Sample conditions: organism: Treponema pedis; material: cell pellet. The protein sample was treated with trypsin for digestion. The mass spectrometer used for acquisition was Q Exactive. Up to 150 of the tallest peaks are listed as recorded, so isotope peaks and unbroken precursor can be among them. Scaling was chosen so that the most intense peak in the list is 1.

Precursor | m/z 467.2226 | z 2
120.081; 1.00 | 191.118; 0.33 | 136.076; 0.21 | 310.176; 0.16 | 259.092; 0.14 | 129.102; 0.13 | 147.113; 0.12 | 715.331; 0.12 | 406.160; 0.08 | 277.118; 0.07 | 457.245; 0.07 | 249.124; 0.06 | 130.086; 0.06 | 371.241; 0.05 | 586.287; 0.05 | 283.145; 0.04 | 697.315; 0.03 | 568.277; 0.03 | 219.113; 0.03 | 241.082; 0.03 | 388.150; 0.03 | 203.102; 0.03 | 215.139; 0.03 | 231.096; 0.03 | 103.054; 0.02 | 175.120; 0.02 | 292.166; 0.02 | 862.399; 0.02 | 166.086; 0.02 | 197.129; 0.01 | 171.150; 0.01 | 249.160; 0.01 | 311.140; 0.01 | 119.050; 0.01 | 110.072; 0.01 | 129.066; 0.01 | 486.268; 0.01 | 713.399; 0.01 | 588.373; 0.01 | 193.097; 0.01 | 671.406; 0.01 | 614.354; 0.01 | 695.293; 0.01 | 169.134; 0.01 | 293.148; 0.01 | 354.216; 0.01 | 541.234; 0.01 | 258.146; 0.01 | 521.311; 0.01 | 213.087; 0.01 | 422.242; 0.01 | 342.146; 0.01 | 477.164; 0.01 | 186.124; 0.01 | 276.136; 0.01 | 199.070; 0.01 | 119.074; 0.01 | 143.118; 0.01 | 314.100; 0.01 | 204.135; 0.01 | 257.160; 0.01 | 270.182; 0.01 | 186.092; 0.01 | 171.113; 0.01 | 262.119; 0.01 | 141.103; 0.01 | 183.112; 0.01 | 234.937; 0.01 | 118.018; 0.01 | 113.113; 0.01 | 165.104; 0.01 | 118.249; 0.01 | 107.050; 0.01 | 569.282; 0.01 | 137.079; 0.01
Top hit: AFEEFYK, 99%
Error: +2.8 ppm
Share of listed intensity explained: 88%
Bonds covered: 6 of 6
Order taken from the database: none
Peak assignments: 120.081: F immonium, 129.102: y1-H2O, 130.086: y1-NH3, 136.076: Y immonium, 137.079: Y immonium 13C, 147.113: y1, 191.118: a2, 219.113: b2, 231.096: int(EE-CO), 241.082: int(EE-H2O), 249.124: int(FE-CO), 259.092: int(EE), 277.118: int(FE), 283.145: int(FY-CO), 292.166: y2-H2O, 293.148: y2-NH3, 310.176: y2, 311.140: int(FY), 388.150: int(FEE-H2O), 406.160: int(FEE), 457.245: y3, 568.277: y4-H2O, 569.282: y4-H2O 13C, 586.287: y4, 697.315: y5-H2O, 715.331: y5, 862.399: y6